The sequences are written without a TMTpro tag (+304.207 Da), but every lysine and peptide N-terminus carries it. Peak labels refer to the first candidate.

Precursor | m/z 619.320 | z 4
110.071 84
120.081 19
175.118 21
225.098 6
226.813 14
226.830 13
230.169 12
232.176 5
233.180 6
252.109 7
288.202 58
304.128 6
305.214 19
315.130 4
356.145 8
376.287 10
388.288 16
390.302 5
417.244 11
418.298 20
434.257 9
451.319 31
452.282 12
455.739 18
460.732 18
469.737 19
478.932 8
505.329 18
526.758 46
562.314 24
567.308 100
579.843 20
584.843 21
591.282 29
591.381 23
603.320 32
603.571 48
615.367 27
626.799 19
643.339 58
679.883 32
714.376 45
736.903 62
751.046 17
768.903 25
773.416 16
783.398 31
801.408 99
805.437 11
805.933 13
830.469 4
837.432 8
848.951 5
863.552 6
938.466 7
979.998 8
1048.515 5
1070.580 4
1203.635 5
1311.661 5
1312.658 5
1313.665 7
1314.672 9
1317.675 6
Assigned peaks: H immonium 110.07; F immonium 120.08; y(1) 175.12; int. SH 225.10; int. HN 252.11; y(2) 288.20; whole tag 305.21; int. NEA 315.13; int. PEE 356.15; y(3) 417.24; b(1) 452.28; b(5)-H2O++ 460.73; b(5)++ 469.74; b(6)++ 526.76; b(2) 567.31; b(7)++ 591.28; precursor-CH4SO++++ 603.32; precursor-CH4SO++++ isotope 603.57; b(8)++ 626.80; y(5) 643.34; b(3) 714.38; y(10)-CH4SO++ 736.90; y(10)++ 768.90; a(4) 773.42; b(4)-H2O 783.40; b(4) 801.41; y(11)-CH4SO++ 805.44; y(11)-CH4SO++ isotope 805.93; y(11)++ 837.43; b(5) 938.47
Rank 1: FDFSHNEAM[Oxidation]KPEEIR
Posterior probability: 0.99
Modified residues: oxidation on M9
Molecular formula: C97[13C]14H170N24[15N]4O33S
Monoisotopic mass: 2473.2557 Da
Bond coverage: 12 of 14
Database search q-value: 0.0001
Neutral mass: 2473.251 Da

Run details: The protease here was trypsin. The peptides were measured on Orbitrap Fusion Lumos.